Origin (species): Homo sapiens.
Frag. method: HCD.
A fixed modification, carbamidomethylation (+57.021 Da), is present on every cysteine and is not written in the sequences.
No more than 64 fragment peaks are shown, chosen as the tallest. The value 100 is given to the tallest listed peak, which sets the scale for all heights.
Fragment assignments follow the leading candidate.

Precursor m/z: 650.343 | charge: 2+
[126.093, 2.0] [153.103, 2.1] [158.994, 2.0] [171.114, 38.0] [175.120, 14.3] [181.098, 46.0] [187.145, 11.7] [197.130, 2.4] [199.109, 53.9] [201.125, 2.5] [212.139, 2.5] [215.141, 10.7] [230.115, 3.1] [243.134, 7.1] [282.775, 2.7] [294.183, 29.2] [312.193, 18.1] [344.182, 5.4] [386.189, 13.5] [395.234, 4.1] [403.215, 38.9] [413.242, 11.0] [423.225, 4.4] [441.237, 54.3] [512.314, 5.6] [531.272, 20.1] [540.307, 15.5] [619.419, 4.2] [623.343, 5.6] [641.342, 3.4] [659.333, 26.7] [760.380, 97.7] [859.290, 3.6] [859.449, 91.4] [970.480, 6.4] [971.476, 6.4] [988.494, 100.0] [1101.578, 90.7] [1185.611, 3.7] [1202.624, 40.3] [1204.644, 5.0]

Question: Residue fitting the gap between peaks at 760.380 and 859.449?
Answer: Here the gap is 99.069, a match for valine (V) with its residue mass of 99.068.

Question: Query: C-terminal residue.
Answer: It is arginine (R).

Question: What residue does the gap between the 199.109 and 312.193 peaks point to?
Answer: Taking the difference yields 113.084, in agreement with leucine or isoleucine (L/I), residue mass 113.084.

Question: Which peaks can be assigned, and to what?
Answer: 171.114 is a2; 175.120 is y1; 181.098 is b2-H2O; 187.145 is int. TL-CO; 197.130 is int. TL-H2O; 199.109 is b2; 201.125 is int. VT; 215.141 is int. TL; 230.115 is int. TQ; 243.134 is int. LE; 294.183 is b3-H2O; 312.193 is b3; 344.182 is int. TLE; 386.189 is y3-NH3; 403.215 is y3; 413.242 is a4; 423.225 is b4-H2O; 441.237 is b4; 512.314 is a5; 531.272 is y4; 540.307 is b5; 623.343 is b6-H2O; 659.333 is y5; 760.380 is y6; 859.449 is y7; 970.480 is y8-H2O; 971.476 is y8-NH3; 988.494 is y8; 1101.578 is y9; 1185.611 is y10-NH3; 1202.624 is y10

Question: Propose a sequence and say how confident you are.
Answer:
- PTLEVTQQPMR	almost certain, 99%